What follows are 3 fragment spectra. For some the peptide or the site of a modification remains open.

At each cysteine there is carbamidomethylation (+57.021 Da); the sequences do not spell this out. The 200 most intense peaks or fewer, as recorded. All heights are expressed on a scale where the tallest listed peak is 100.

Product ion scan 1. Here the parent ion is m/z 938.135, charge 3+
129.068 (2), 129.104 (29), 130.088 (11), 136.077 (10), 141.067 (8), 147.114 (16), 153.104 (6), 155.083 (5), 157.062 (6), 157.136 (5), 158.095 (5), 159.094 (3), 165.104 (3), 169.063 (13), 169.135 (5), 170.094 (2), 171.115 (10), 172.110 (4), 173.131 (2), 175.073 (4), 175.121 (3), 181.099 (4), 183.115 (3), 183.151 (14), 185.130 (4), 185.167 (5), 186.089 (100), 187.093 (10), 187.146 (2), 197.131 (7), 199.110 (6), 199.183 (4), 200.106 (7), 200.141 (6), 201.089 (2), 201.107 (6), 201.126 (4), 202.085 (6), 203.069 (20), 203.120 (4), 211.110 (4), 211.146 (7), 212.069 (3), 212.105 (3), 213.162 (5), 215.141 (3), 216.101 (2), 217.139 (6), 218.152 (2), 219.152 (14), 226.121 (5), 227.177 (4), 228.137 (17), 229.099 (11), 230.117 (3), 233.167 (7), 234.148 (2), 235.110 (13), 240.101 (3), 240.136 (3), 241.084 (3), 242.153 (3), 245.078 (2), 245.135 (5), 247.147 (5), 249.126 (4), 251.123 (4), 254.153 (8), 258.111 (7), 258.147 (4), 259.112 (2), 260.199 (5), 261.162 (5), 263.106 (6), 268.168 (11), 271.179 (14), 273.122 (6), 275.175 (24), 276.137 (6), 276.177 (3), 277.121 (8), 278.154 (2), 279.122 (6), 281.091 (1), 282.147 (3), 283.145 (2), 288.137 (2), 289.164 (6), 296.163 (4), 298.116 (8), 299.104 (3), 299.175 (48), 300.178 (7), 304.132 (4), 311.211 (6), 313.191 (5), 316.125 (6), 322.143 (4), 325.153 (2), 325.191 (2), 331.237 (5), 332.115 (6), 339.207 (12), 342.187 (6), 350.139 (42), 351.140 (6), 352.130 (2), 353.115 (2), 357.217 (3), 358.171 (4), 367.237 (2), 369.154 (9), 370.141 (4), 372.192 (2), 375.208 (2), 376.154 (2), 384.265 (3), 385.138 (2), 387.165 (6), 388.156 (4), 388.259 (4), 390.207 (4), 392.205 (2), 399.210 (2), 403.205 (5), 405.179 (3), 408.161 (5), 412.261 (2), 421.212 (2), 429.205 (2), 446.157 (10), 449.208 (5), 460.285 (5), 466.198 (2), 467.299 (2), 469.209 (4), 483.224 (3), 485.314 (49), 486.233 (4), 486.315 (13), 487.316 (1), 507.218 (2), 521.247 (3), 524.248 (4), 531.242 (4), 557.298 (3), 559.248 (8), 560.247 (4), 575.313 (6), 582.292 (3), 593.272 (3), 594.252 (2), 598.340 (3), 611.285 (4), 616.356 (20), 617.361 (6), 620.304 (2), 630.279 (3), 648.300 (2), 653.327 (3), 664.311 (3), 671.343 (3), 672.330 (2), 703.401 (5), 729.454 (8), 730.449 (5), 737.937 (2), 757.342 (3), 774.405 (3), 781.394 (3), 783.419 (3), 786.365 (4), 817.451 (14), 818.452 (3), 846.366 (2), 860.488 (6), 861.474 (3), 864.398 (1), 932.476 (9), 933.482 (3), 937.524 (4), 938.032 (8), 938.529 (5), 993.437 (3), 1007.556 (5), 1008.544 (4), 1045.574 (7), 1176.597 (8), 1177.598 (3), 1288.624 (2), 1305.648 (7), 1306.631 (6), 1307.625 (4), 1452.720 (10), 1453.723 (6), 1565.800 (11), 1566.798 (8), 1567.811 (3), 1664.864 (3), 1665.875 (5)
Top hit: SDFVQALNN[Deamidated]SAVLFEMLDNKDEALK 35%; or SDFVQALN[Deamidated]NSAVLFEMLDNKDEALK 30%; or SDFVQALNNSAVLFEMLDNKDEALK via the M+1 peak 30%
Neutral mass: 2811.383 Da
Peak labels (best match):
| m/z | ion |
|---|---|
| 147.114 | y(1) +K |
| 260.199 | y(2) +L |
| 331.237 | y(3) +A |
| 460.285 | y(4) +E |
| 575.313 | y(5) +D |
| 703.401 | y(6) +K |
| 817.451 | y(7) +N |
| 932.476 | y(8) +D |
| 1176.597 | y(10) +ML |
| 1305.648 | y(11) +E |
| 653.327 | y(11)++ |
| 1452.720 | y(12) +F |
| 1565.800 | y(13) +L |
| 1664.864 | y(14) +V |
| 203.069 | b(2) +SD |
| 350.139 | b(3) +F |
| 449.208 | b(4) +V |
| 648.300 | b(6) +QA |
| 129.104 | y(1)-H2O |
| 130.088 | y(1)-NH3 |
| 557.298 | y(5)-H2O |
| 1288.624 | y(11)-NH3 |
| 774.405 | y(13)-H2O++ |
| 175.073 | a(2) |
| 322.143 | a(3) |
| 421.212 | a(4) |
| 620.304 | a(6) |
| 240.136 | int SAV-H2O |
| 258.147 | int SAV |
| 299.175 | int VQA |
| 313.191 | int QAL |
| 358.171 | int DNK |
| 372.192 | int LFE-H2O |
| 375.208 | int FVQ |
| 388.156 | int NN[Deamidated]SA |
| 390.207 | int LFE |
| 408.161 | int FEM |
| 412.261 | int VQAL |
| 429.205 | int DEAL |
| 521.247 | int LFEM |
| 300.178 | int VQA M+1 |
| 351.140 | b(3) M+1 |
| 818.452 | y(7) M+1 |
| 933.482 | y(8) M+1 |
| 1177.598 | y(10) M+1 |
| 1306.631 | y(11) M+1 |
| 1307.625 | y(11) M+2 |
| 1453.723 | y(12) M+1 |
| 1566.798 | y(13) M+1 |
| 1567.811 | y(13) M+2 |
| 1665.875 | y(14) M+1 |

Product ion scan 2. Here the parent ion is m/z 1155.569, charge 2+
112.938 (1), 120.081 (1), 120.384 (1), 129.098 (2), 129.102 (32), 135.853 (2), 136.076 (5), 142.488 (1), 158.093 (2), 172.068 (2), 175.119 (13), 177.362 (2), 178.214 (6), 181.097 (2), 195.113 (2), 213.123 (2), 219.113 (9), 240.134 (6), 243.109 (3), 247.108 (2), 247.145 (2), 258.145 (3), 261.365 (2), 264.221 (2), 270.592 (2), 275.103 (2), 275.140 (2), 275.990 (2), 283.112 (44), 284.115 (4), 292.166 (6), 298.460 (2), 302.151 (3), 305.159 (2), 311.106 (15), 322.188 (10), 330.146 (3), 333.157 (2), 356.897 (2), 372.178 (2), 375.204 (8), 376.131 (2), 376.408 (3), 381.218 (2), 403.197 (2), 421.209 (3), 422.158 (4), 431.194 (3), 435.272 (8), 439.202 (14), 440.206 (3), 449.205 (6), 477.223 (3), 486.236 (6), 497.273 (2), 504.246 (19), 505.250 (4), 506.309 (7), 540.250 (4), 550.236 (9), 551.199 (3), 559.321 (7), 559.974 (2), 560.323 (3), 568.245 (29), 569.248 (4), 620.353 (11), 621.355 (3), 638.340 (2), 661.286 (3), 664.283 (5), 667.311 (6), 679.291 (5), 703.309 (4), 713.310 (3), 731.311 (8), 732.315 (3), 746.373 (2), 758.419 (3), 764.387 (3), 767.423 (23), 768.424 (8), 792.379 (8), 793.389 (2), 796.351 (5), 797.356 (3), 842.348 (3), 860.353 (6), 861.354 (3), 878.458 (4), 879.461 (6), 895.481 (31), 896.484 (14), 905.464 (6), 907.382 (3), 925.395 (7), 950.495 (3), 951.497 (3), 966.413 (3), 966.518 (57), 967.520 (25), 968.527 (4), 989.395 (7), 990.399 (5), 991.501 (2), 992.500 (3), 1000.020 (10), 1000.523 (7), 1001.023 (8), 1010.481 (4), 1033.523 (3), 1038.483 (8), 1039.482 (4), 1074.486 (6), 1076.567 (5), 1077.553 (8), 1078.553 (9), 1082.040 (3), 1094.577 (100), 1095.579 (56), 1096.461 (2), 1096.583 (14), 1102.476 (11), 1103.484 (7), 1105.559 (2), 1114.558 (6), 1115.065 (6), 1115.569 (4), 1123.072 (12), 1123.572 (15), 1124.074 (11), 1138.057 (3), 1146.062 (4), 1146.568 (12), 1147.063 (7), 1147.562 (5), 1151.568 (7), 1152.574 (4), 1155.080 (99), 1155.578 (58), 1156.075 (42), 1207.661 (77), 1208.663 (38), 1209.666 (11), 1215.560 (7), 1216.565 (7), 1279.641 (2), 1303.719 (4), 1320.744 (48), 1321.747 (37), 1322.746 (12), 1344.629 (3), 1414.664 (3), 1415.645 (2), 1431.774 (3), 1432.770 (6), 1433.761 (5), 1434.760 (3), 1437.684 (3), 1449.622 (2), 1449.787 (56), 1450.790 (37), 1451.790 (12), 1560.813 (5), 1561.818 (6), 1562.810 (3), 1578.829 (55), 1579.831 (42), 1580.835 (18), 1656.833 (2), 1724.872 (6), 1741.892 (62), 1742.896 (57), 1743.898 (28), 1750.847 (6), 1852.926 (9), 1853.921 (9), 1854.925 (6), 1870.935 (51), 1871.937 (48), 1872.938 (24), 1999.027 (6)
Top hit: M[Oxidation]YKEYEELIQAQFNAIFR via the M+1 peak 99%
Modifications: oxidation on M1
Neutral mass: 2309.123 Da (M+1 peak)
Peak labels:
| m/z | ion |
|---|---|
| 175.119 | y(1) +R |
| 322.188 | y(2) +F |
| 435.272 | y(3) +I |
| 506.309 | y(4) +A |
| 620.353 | y(5) +N |
| 767.423 | y(6) +F |
| 895.481 | y(7) +Q |
| 966.518 | y(8) +A |
| 1094.577 | y(9) +Q |
| 1207.661 | y(10) +I |
| 1320.744 | y(11) +L |
| 1449.787 | y(12) +E |
| 1578.829 | y(13) +E |
| 1741.892 | y(14) +Y |
| 1870.935 | y(15) +E |
| 1999.027 | y(16) +K |
| 1000.020 | y(16)++ |
| 311.106 | b(2) +M[Oxidation]Y |
| 439.202 | b(3) +K |
| 568.245 | b(4) +E |
| 731.311 | b(5) +Y |
| 860.353 | b(6) +E |
| 989.395 | b(7) +E |
| 1102.476 | b(8) +L |
| 1215.560 | b(9) +I |
| 1414.664 | b(11) +QA |
| 158.093 | y(1)-NH3 |
| 305.159 | y(2)-NH3 |
| 878.458 | y(7)-NH3 |
| 1077.553 | y(9)-NH3 |
| 1303.719 | y(11)-NH3 |
| 1431.774 | y(12)-H2O |
| 1432.770 | y(12)-NH3 |
| 1560.813 | y(13)-H2O |
| 1724.872 | y(14)-NH3 |
| 1852.926 | y(15)-H2O |
| 991.501 | y(16)-NH3++ |
| 247.108 | b(2)-CH4SO |
| 375.204 | b(3)-CH4SO |
| 504.246 | b(4)-CH4SO |
| 550.236 | b(4)-H2O |
| 667.311 | b(5)-CH4SO |
| 796.351 | b(6)-CH4SO |
| 842.348 | b(6)-H2O |
| 925.395 | b(7)-CH4SO |
| 1038.483 | b(8)-CH4SO |
| 1151.568 | b(9)-CH4SO |
| 283.112 | a(2) |
| 540.250 | a(4) |
| 703.309 | a(5) |
| 1074.486 | a(8) |
| 1123.072 | prec-CH4SO++ |
| 1146.062 | prec-H2O++ |
| 1155.080 | prec++ |
| 240.134 | int KE-H2O |
| 258.145 | int KE |
| 292.166 | int YK |
| 333.157 | int FNA |
| 372.178 | int EEL |
| 403.197 | int YKE-H2O |
| 421.209 | int YKE |
| 422.158 | int EYE |
| 551.199 | int EYEE |
| 120.081 | F immonium |
| 136.076 | Y immonium |
| 284.115 | a(2) M+1 |
| 440.206 | b(3) M+1 |
| 505.250 | b(4)-CH4SO M+1 |
| 569.248 | b(4) M+1 |
| 621.355 | y(5) M+1 |
| 732.315 | b(5) M+1 |
| 768.424 | y(6) M+1 |
| 797.356 | b(6)-CH4SO M+1 |
| 861.354 | b(6) M+1 |
| 879.461 | y(7)-NH3 M+1 |
| 896.484 | y(7) M+1 |
| 967.520 | y(8) M+1 |
| 968.527 | y(8) M+2 |
| 990.399 | b(7) M+1 |
| 1000.523 | y(16)++ M+1 |
| 1001.023 | y(16)++ M+2 |
| 1039.482 | b(8)-CH4SO M+1 |
| 1078.553 | y(9)-NH3 M+1 |
| 1095.579 | y(9) M+1 |
| 1096.583 | y(9) M+2 |
| 1103.484 | b(8) M+1 |
| 1123.572 | prec-CH4SO++ M+1 |
| 1124.074 | prec-CH4SO++ M+2 |
| 1146.568 | prec-H2O++ M+1 |
| 1147.063 | prec-H2O++ M+2 |
| 1147.562 | prec-H2O++ M+3 |
| 1152.574 | b(9)-CH4SO M+1 |
| 1155.578 | prec++ M+1 |
| 1156.075 | prec++ M+2 |
| 1208.663 | y(10) M+1 |
| 1209.666 | y(10) M+2 |
| 1216.565 | b(9) M+1 |
| 1321.747 | y(11) M+1 |
| 1322.746 | y(11) M+2 |
| 1415.645 | b(11) M+1 |
| 1433.761 | y(12)-NH3 M+1 |
| 1434.760 | y(12)-NH3 M+2 |
| 1450.790 | y(12) M+1 |
| 1451.790 | y(12) M+2 |
| 1561.818 | y(13)-H2O M+1 |
| 1562.810 | y(13)-H2O M+2 |
| 1579.831 | y(13) M+1 |
| 1580.835 | y(13) M+2 |
| 1742.896 | y(14) M+1 |
| 1743.898 | y(14) M+2 |
| 1853.921 | y(15)-H2O M+1 |
| 1854.925 | y(15)-H2O M+2 |
| 1871.937 | y(15) M+1 |
| 1872.938 | y(15) M+2 |

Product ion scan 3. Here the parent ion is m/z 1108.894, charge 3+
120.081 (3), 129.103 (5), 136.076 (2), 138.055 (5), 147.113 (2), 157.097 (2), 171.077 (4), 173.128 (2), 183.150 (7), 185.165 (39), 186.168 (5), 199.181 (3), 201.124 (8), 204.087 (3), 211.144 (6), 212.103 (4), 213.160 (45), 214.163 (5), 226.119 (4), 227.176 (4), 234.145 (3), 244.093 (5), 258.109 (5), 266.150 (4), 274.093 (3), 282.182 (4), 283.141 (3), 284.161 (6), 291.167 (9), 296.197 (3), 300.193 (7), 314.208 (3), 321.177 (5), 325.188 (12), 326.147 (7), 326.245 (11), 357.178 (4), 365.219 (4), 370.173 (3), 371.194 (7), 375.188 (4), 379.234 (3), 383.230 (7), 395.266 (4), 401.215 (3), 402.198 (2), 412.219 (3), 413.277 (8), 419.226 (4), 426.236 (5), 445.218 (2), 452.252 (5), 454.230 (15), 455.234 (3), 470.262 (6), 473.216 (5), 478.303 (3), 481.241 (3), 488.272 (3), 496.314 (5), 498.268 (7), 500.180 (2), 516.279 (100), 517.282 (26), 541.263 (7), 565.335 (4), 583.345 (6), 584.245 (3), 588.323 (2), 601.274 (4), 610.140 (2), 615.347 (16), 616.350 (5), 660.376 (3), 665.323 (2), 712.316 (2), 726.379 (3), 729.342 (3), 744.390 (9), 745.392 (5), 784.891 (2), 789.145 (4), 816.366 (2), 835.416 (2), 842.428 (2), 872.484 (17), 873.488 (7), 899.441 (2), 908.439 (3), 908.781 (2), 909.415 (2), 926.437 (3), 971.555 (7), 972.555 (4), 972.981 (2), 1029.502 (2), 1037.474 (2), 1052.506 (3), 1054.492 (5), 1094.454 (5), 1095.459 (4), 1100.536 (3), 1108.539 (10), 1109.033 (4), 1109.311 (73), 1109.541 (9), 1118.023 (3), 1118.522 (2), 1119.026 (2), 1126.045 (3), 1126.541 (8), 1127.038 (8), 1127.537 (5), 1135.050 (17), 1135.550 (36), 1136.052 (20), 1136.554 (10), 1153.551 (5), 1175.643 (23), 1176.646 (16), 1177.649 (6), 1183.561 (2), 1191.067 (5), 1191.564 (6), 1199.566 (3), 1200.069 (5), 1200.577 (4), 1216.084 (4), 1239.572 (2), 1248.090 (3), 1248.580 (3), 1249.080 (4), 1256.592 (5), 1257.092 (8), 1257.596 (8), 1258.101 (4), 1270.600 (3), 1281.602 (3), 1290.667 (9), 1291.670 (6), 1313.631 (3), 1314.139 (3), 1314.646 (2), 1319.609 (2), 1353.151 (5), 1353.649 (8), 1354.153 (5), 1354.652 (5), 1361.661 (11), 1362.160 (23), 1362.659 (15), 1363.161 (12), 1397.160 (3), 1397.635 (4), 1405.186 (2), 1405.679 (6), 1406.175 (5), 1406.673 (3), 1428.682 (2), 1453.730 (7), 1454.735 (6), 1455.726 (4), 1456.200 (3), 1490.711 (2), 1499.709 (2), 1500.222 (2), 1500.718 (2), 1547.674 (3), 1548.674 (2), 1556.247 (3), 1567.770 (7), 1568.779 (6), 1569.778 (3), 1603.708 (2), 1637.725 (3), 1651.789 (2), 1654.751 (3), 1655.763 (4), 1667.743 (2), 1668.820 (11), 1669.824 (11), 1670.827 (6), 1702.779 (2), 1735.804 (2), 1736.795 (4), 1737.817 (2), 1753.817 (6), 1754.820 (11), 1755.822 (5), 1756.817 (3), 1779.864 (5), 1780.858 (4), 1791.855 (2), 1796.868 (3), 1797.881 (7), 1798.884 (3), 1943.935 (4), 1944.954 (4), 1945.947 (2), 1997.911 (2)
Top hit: unidentified
Neutral mass: 3323.660 Da

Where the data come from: Organism of origin: Borreliella burgdorferi.